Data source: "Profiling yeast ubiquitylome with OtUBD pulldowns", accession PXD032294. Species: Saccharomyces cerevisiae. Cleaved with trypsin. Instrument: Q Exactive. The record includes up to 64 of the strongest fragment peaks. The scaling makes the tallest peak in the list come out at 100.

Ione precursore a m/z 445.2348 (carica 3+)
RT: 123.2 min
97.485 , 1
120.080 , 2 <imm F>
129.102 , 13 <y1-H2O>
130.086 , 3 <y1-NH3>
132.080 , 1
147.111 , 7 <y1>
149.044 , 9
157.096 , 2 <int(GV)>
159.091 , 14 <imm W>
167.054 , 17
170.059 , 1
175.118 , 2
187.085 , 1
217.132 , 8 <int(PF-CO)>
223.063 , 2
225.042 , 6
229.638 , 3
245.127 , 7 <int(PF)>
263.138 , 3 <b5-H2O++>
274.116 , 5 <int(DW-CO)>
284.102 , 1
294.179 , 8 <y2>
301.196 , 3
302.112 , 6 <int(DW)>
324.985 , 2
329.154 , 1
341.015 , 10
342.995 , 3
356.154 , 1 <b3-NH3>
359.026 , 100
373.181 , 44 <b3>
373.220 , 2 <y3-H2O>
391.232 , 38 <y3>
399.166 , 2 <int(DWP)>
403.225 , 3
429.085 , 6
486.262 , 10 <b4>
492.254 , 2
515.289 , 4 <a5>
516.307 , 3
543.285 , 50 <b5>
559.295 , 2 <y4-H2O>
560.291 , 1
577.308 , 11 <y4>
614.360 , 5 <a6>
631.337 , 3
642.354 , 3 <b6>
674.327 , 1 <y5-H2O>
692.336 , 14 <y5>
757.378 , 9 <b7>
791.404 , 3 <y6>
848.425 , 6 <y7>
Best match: RTDIGVDWPFK
How sure: 99%
Modified residues: none | Theoretical neutral mass: 1332.6826 Da | Precursor mass error: -0.0 ppm | Explained intensity: 61% | Protein match: Vacuolar transporter chaperone complex subunit 4 (VTC4, P47075) | Protein positions: 400-410 | Protein's organism: Saccharomyces cerevisiae | Residues the ladder does not order: R1-D3